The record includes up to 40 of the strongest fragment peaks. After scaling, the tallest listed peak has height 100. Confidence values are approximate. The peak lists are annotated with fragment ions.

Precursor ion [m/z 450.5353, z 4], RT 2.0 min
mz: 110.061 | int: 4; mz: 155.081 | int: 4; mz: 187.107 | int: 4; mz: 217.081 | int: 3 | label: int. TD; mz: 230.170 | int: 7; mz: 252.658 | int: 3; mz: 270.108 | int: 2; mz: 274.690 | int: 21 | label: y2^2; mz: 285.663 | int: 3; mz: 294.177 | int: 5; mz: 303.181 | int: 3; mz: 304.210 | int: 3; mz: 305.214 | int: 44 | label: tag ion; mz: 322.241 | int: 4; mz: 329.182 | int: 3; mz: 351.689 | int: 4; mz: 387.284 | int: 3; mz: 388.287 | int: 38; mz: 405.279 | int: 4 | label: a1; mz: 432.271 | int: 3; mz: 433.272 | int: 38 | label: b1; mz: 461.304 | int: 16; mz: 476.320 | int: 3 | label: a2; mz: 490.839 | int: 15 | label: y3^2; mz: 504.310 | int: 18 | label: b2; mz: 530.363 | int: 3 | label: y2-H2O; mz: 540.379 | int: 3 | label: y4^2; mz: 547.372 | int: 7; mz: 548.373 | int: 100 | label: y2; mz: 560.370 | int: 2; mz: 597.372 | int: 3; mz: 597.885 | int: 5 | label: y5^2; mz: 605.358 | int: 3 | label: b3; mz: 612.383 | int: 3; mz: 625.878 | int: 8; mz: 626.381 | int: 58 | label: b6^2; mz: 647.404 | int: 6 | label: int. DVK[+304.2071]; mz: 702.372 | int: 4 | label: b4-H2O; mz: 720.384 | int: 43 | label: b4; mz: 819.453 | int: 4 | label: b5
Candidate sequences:
1) [+304.2071]-QATDVK[+304.2071]PK[+304.2071], 99%
Mods: a TMTpro tag on the N-terminus, a TMTpro tag on K6 and a TMTpro tag on K8; Share of listed intensity explained: 74%; Source protein: Microtubule-associated protein 1B (MAP1B, P46821); Position in protein: 624-631; Protein's organism: Homo sapiens; Precursor neutral mass: 1798.112 Da

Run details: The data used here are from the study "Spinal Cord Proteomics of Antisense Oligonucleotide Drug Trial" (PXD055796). Sample: Homo sapiens. Sample conditions: run type: fraction series; material: spinal cord tissue; extract: high-pH reversed-phase peptide fraction; fraction: 06. Protein digestion was performed with trypsin. Instrument used: Orbitrap Astral. Fragmentation used: HCD.